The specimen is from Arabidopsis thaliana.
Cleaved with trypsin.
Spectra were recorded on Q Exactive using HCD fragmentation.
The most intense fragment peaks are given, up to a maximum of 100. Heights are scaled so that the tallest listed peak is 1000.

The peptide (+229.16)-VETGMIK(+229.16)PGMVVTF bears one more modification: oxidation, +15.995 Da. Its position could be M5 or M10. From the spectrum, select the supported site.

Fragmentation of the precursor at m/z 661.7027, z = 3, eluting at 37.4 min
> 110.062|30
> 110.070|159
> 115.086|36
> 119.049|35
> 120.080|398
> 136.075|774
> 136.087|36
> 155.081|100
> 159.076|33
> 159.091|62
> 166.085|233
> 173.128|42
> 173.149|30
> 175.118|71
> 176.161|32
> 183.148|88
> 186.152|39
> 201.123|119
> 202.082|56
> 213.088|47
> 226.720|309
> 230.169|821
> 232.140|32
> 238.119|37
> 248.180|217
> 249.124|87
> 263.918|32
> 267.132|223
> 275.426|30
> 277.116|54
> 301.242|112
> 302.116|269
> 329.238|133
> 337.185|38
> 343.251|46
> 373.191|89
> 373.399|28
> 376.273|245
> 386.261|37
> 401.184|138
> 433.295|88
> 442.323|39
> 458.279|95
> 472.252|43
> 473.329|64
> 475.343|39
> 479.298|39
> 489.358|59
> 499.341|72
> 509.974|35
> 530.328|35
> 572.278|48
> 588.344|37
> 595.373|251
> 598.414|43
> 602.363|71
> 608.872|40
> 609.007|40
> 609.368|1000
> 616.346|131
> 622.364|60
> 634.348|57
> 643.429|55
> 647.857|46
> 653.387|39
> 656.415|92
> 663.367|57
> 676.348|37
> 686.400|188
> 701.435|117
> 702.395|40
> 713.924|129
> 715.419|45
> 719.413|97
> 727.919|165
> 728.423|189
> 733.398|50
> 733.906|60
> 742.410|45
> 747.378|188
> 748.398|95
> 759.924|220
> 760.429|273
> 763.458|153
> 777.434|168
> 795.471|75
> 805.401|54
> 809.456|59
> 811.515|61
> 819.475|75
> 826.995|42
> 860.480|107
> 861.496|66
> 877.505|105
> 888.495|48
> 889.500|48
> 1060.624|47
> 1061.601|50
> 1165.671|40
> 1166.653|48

Localized to M10: (+229.16)-VETGMIK(+229.16)PGM(+15.99)VVTF. Looking at b7^2 at 609.368, b9^2 at 686.400 and b5 at 747.378, the match is with M10, not with M5.

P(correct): 99%
Assigned peaks: 166.085 = y1 | 267.132 = y2 | 329.238 = b1 | 458.279 = b2 | 616.346 = b4 | 747.378 = b5 | 860.480 = b6 | 609.368 = b7^2 | 686.400 = b9^2 | 759.924 = b10^2 | 809.456 = b11^2 | 249.124 = y2-H2O | 301.242 = a1 | 588.344 = a4 | 302.116 = PGM(+15.99) internal | 401.184 = PGM(+15.99)V internal | 120.080 = imm F | 230.169 = intact tag | 760.429 = b10^2 M+1 | 861.496 = b6 M+1